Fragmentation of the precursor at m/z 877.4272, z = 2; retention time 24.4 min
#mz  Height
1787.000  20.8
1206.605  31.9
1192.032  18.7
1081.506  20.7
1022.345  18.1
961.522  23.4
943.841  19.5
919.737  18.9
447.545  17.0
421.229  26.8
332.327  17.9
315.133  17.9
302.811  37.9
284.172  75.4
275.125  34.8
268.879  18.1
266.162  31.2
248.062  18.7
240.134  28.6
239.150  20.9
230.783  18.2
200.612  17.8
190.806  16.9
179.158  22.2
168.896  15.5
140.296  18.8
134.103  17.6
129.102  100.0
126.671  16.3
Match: KQEYDESGPSIVHHK, probability 60%
Labelled peaks:
y2: 284.172
y3: 421.229
y9: 961.522
y1-H2O: 129.102
y2-H2O: 266.162
b2-H2O: 239.150
b2-NH3: 240.134

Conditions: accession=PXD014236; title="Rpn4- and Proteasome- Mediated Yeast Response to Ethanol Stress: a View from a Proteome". Species: Saccharomyces cerevisiae. The sample: medium: YPD. For digestion, trypsin was used. The mass spectrometer was Q Exactive HF.